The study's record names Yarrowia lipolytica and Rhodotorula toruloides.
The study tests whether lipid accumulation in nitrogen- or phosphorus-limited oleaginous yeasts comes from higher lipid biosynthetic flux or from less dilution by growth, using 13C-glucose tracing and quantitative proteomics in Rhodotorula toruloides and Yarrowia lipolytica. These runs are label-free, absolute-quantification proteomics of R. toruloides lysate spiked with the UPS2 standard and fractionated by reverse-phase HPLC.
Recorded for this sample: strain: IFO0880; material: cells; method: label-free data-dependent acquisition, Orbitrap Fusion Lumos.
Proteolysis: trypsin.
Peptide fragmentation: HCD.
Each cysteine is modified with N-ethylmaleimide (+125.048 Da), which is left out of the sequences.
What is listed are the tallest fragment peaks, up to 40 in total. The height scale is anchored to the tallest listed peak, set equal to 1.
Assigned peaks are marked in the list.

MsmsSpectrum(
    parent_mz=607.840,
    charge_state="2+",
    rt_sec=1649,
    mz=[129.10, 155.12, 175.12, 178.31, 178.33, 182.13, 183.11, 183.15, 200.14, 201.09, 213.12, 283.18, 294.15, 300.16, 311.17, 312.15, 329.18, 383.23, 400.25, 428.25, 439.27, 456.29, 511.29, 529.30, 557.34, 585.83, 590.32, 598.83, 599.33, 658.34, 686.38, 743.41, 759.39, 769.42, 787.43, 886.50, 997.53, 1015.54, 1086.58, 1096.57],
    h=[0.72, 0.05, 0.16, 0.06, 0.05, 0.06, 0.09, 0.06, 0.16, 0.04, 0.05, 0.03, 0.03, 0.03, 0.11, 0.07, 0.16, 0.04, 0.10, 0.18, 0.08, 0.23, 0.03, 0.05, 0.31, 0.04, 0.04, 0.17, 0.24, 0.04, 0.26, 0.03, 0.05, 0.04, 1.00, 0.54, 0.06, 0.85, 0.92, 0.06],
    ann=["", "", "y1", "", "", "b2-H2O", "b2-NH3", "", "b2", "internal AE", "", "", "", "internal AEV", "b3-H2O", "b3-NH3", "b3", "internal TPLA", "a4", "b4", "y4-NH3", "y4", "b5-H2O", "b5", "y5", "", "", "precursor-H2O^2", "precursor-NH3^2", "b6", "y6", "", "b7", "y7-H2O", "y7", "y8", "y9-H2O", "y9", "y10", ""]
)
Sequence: KAEVTETPLAR, 99%
Molecular formula: C52H91N15O18
Monoisotopic mass: 1213.6667 Da
Explained intensity: 83%
Backbone bonds with an ion: 8 of 10
Neutral mass: 1213.665 Da
Residues whose order the peaks leave open: P8-A10